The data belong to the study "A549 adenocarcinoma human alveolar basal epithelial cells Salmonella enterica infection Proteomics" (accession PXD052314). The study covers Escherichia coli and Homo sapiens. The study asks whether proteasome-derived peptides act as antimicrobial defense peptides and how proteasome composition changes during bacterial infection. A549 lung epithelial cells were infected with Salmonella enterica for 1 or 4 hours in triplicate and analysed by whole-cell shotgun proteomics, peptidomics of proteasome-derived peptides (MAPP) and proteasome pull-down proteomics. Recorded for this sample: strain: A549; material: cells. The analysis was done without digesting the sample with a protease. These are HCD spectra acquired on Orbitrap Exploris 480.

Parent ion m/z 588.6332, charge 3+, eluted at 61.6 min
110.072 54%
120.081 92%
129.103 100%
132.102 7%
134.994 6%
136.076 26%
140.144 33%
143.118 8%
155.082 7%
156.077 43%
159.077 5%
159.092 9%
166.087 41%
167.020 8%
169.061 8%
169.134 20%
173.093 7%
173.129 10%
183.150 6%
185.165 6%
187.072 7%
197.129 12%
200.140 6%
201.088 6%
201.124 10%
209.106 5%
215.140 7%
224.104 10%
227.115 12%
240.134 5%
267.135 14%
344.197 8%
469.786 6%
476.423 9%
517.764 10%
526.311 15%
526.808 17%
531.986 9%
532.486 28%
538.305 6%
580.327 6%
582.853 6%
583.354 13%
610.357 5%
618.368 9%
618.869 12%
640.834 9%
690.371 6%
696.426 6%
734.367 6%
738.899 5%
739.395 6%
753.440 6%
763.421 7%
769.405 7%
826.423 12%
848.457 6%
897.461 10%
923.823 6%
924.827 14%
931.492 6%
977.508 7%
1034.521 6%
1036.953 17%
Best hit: EGTPVFVHAGPFANIAH (very high, 99%)
PTMs: none | Chemical formula: C82H118N22O22 | Calculated mass: 1762.8791 Da | Error: -0.8 ppm | Matched intensity: 35% | Backbone bonds with an ion: 10 of 16 | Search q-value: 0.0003 | Neutral mass: 1762.878 Da | Residues whose order the peaks leave open: E1-G2, F6-V7, P11-I15
Explained peaks: 110.072 is imm(H) | 120.081 is imm(F) | 156.077 is y1 | 159.077 is a2 | 169.061 is b2-H2O | 187.072 is b2 | 209.106 is y2-H2O | 227.115 is y2 | 344.197 is PVF internal | 517.764 is y10++ | 580.327 is PVFVH internal | 640.834 is y12++ | 690.371 is y13++ | 738.899 is y14++ | 739.395 is y14++ isotope | 769.405 is y7 | 826.423 is y8 | 897.461 is y9 | 1034.521 is y10